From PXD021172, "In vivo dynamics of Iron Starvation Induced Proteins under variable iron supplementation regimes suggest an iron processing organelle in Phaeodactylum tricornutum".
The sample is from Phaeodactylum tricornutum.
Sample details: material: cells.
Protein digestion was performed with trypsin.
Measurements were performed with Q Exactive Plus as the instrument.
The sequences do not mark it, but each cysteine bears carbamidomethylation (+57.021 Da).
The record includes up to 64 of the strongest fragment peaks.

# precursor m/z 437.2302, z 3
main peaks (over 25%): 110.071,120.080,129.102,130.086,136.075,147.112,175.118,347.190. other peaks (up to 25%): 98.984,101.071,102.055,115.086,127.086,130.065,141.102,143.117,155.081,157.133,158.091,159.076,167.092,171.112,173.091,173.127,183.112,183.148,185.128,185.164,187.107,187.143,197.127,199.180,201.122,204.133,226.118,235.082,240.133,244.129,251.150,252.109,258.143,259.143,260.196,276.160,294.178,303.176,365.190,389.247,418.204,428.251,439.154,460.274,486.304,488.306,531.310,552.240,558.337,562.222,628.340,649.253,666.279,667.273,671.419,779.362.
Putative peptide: NLHGEDLALAEK
How sure: 99%
PTMs: none | Precursor error: +1.1 ppm | Matched intensity: 43% | Cleavages seen: 6 of 11 | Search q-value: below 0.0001 | Source protein: Dynein heavy chain, cytoplasmic (DHC1, B7GDZ2) | Protein's organism: Phaeodactylum tricornutum | Measured neutral mass: 1308.669 Da | Residues whose order the peaks leave open: N1-H3, G4-D6, A10-E11
Annotated peaks:
102.055	imm E
110.071	imm H
129.102	y1-H2O
130.065	y2-NH3++
130.086	y1-NH3
147.112	y1
258.143	y2-H2O
347.190	y3
365.190	b3
439.154	internal HGED
460.274	y4
531.310	y5
649.253	b6-NH3
666.279	b6
779.362	b7